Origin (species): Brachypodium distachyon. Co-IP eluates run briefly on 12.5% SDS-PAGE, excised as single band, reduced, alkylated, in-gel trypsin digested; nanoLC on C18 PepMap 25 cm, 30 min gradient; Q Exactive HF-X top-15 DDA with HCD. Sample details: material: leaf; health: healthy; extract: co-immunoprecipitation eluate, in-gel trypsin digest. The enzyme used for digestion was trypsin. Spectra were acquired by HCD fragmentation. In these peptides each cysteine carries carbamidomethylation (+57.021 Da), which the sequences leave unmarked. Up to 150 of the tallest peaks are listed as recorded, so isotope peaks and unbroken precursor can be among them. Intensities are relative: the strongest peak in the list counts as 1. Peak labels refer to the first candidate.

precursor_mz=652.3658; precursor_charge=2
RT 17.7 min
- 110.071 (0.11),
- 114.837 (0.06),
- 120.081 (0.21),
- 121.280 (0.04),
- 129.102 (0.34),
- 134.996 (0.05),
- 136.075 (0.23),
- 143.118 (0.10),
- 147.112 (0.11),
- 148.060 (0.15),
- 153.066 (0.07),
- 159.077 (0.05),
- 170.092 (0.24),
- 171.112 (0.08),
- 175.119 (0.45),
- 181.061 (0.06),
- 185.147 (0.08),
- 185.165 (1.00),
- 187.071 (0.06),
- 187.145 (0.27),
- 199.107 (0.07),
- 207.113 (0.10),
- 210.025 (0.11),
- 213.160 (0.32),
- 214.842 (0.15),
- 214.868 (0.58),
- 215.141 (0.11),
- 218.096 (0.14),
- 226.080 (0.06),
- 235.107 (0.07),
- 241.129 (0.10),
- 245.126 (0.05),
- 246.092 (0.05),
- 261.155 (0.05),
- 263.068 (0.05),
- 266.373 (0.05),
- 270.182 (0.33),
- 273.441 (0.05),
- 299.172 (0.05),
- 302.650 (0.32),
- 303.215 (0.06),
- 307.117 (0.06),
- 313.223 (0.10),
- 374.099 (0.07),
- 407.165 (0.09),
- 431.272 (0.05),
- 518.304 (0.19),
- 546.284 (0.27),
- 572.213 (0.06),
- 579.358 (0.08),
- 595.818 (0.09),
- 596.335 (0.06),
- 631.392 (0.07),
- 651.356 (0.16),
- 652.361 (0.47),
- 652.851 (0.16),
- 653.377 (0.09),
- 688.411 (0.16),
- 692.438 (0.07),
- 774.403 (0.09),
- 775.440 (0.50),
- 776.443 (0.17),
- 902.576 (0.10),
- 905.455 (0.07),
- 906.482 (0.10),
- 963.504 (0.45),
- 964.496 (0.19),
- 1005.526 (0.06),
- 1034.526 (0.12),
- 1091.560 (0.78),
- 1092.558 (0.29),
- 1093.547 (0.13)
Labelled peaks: int(GI-CO) (143.12), int(SA) (159.08), int(GI) (171.11), y1 (175.12), a2 (185.17), b2 (213.16), b3 (270.18), y2 (303.22), y4 (431.27), y5 (518.30), y12++ (546.28), y13++ (595.82), y6 (631.39), parent++ (652.36), y7 (688.41), y8 (775.44), y8 M+1 (776.44), y9 (906.48), y10 (963.50), y12 (1091.56), y12 M+1 (1092.56)
Candidate peptides:
1. IVGAGMSGISAGKR | 99%
Modified residues: none
Formula: C54H98N18O17S
Calculated monoisotopic mass: 1302.7078 Da
Share of listed intensity explained: 50%
Precursor neutral mass: 1302.717 Da
Cleavage: one end was not made by the enzyme
Residues whose order the peaks leave open: A11-G12